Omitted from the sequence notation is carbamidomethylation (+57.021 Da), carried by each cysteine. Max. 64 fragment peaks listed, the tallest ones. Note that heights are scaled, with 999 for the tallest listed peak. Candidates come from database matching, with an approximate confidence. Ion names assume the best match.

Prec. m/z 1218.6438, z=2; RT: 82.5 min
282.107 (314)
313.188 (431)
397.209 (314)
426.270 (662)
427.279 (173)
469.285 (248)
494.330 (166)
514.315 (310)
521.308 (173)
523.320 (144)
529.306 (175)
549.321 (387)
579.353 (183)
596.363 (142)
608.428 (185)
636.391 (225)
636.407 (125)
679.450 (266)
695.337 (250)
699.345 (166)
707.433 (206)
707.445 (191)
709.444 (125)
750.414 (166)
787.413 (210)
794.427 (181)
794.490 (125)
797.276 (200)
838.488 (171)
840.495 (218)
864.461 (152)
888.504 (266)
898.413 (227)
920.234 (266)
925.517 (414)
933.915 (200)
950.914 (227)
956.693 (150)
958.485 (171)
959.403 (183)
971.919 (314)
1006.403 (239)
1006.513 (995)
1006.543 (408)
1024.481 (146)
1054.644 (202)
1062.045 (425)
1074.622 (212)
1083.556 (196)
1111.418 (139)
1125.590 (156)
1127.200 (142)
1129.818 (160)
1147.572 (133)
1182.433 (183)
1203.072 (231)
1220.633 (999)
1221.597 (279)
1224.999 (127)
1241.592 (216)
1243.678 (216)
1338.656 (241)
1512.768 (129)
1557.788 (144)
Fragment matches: 397.209 = y3 +YSK | 313.188 = b3 +LAQ | 426.270 = b4 +I | 523.320 = b5 +P | 636.407 = b6 +I | 707.445 = b7 +A | 838.488 = b8 +M | 925.517 = b9 +S | 699.345 = y12-NH3^2 | 679.450 = a7
First choice: LAQIPIAMSPLSNNSLFLEYSK
How sure: about even, 60%
Competing matches: none found
Neutral mass: 2435.273 Da

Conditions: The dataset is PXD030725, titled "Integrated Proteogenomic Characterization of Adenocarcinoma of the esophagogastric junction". The sample originates from Homo sapiens. Recorded for this sample: material: esophagogastric junction tissue. Digestion: trypsin. MS/MS acquired on autoflex.